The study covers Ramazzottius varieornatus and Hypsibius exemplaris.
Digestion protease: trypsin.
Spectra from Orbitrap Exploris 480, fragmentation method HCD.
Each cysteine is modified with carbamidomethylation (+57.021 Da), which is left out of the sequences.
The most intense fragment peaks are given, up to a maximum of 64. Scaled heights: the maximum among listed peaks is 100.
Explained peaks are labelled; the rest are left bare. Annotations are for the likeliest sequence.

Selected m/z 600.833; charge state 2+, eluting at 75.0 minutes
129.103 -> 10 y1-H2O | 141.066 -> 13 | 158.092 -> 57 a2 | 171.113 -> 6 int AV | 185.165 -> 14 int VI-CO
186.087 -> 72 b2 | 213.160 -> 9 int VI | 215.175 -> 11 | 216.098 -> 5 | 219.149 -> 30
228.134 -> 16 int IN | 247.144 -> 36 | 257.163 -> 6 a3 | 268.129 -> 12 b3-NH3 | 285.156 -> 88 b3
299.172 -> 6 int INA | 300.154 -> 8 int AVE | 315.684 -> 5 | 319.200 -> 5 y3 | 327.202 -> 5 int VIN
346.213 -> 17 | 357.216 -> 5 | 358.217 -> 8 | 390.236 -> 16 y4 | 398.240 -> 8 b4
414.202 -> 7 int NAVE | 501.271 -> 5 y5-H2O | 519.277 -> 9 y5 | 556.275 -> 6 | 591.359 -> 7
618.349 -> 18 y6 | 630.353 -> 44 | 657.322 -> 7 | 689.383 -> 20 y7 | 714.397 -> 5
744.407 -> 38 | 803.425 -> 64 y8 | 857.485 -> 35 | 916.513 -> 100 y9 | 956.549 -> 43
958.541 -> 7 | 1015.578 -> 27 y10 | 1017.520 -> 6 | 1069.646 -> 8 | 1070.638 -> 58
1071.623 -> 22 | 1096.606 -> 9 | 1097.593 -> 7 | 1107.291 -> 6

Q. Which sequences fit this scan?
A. NAVINAVEAATK (prob. 99%)

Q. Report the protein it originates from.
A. Pyrroline-5-carboxylate reductase (RvY_15522, A0A1D1VV69, Ramazzottius varieornatus), residues 299 to 310.

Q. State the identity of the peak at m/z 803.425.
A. At m/z 803.425: y8, corresponding to the last 8 residues (NAVEAATK), charge 1+.

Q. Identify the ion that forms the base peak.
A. The peak at m/z 916.513 is y9: the last 9 residues (INAVEAATK), charge 1+.